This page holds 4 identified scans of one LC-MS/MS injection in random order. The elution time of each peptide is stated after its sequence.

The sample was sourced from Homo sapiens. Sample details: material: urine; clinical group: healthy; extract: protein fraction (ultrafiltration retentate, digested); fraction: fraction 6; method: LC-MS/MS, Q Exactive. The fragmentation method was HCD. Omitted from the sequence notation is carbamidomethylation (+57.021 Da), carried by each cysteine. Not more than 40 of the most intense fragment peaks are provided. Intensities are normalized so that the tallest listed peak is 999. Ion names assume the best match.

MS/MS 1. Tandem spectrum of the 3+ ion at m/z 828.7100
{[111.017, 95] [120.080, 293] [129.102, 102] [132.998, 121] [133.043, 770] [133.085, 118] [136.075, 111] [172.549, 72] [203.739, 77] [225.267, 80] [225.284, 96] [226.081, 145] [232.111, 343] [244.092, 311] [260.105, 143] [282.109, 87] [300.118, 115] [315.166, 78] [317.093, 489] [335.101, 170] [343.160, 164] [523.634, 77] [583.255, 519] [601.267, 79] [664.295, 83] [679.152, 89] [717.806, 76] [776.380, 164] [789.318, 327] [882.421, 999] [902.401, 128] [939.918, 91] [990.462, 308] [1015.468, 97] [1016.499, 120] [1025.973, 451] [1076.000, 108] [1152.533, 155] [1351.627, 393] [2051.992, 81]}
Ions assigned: y5 789.32 | y6 902.40 | y7 1015.47 | y8 1152.53 | y11 1351.63 | y13++ 776.38 | y15++ 882.42 | y16++ 939.92 | y17++ 990.46 | y18++ 1025.97 | b3 335.10 | b3-H2O 317.09 | CV-CO internal 232.11 | CV internal 260.11 | PDS-H2O internal 282.11 | PDS internal 300.12 | immonium F 120.08 | immonium C(cam) 133.04
ID: SSCVATDPDSIGAAHLIFCCFR, probability 99%
tR = 42.3 min

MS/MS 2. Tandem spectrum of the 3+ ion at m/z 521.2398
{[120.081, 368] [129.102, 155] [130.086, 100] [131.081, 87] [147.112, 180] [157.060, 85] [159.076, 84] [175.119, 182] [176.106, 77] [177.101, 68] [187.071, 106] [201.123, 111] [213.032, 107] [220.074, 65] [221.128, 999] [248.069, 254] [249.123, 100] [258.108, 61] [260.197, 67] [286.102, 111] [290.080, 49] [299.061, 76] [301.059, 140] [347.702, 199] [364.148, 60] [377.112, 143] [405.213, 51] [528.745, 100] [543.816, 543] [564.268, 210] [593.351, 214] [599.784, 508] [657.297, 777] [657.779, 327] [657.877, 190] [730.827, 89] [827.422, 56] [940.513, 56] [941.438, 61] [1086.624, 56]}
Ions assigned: y1 175.12 | y5++ 347.70 | y6++ 405.21 | y8++ 528.75 | y9++ 564.27 | y10++ 599.78 | y11++ 657.30 | y12++ 730.83 | b2 249.12 | b3 364.15 | a2 221.13 | AS-CO internal 131.08 | AS internal 159.08 | DA internal 187.07 | IS internal 201.12 | SC-CO internal 220.07 | SC internal 248.07 | DAA internal 258.11 | immonium F 120.08
ID: TFDAASCDISYRR, probability 99%
tR = 23.4 min

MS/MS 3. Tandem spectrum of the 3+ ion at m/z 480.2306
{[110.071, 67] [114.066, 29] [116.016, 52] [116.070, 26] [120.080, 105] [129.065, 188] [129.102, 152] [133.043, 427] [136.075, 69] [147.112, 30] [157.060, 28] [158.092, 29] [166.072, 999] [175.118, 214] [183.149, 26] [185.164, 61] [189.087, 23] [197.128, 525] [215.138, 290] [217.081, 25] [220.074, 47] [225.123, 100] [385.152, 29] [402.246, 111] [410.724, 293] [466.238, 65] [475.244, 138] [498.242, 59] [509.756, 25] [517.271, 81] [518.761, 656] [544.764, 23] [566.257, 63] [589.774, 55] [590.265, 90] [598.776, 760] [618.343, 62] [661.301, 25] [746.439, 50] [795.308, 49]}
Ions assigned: y1 175.12 | y3 402.25 | y4 517.27 | y6++ 410.72 | y7++ 475.24 | y8++ 518.76 | y9++ 598.78 | y1-NH3 158.09 | y7-H2O++ 466.24 | y8-H2O++ 509.76 | y9-H2O++ 589.77 | y9-NH3++ 590.27 | b2-H2O 225.12 | b3-H2O 385.15 | a2 215.14 | SE-CO internal 189.09 | SE internal 217.08 | immonium F 120.08 | immonium C(cam) 133.04
ID: EICSEFRDQVR, probability 99%
tR = 23.2 min

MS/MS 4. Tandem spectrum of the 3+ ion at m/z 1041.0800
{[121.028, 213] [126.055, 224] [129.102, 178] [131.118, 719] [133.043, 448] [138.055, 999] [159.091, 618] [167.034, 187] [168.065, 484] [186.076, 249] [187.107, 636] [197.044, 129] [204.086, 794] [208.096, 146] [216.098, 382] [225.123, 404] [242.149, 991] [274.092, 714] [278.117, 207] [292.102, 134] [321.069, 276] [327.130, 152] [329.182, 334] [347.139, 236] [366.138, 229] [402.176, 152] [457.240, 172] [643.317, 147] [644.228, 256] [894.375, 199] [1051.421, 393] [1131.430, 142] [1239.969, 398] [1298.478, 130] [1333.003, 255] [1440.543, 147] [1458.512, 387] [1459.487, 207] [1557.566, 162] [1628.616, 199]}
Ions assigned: y2 187.11 | y3 347.14 | y5 644.23 | y7 894.38 | y10 1298.48 | y11 1458.51 | y12 1557.57 | y13 1628.62 | y17++ 1051.42 | y18++ 1131.43 | y20++ 1239.97 | y21++ 1333.00 | y24++ 1440.54 | b2 242.15 | b3 329.18 | b5 457.24 | b6 643.32 | b2-NH3 225.12 | QS internal 216.10 | CC internal 321.07 | SGAW internal 402.18 | immonium C(cam) 133.04 | immonium W 159.09
ID: LQSGAWGCCPFTQAVCCEDHIHCCPA, probability 99%
tR = 35.0 min